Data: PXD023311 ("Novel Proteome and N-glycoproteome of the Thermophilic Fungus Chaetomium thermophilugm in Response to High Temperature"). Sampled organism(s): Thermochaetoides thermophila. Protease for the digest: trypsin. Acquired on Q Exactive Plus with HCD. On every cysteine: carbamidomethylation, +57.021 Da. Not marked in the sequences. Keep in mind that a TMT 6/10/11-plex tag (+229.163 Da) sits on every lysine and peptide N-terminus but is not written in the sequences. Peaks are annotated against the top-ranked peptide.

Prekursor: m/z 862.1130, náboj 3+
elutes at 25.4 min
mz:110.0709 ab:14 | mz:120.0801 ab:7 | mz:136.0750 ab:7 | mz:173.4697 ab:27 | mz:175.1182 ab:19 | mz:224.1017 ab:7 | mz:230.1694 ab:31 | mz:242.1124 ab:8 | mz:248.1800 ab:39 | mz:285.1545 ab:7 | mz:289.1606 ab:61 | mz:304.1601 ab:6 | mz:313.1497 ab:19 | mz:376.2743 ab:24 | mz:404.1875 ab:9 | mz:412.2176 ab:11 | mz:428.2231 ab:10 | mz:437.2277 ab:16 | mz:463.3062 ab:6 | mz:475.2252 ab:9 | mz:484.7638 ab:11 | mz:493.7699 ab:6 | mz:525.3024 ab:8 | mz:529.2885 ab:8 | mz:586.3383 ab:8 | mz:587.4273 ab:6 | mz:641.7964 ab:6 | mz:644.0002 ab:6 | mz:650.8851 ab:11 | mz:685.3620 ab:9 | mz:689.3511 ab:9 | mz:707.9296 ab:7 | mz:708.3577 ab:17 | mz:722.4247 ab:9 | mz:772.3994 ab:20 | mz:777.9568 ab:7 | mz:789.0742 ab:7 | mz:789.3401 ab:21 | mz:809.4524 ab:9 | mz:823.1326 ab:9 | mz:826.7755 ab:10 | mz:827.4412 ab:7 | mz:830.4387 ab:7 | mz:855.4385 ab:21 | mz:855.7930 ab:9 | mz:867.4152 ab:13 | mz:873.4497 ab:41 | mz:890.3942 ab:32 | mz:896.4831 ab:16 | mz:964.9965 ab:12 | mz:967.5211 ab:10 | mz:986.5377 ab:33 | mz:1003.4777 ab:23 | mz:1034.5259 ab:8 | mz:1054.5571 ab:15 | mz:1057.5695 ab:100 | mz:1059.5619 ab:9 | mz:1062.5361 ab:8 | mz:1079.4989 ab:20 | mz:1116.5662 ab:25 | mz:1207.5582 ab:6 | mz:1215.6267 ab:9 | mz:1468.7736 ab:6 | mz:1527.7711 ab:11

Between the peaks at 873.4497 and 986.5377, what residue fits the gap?
Delta = 113.0880; match: leucine or isoleucine (L/I) (residue mass 113.0841).

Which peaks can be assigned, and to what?
1057.5695 (b8); 289.1606 (y2); 873.4497 (b6); 986.5377 (b7); 890.3942 (y8); 230.1694 (whole tag); 1116.5662 (y10); 1003.4777 (y9); 855.4385 (b6-18); 789.3401 (y7); 772.3994 (b5); 313.1497 (internal-APSG); 175.1182 (y1); 1527.7711 (y15); 412.2176 (internal-PSGAV); 1215.6267 (y11); 404.1875 (y3); 475.2252 (y4); 242.1124 (internal-PSG); 586.3383 (b3); 525.3024 (internal-PSGAVL); 224.1017 (internal-PSG-18); 1468.7736 (b13)

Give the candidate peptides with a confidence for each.
DIQGETLAPSGAVLLTGQEAN[Deamidated]NR
Match probability: 95%

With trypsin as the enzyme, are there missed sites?
No site was missed.

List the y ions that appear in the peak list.
y1, y2, y3, y4, y7, y8, y9, y10, y11 and y15.

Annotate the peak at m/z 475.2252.
That peak, m/z 475.2252, is y4: the last 4 residues (ANNR), charge 1+.

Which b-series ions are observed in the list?
b3, b5, b6, b7, b8 and b13.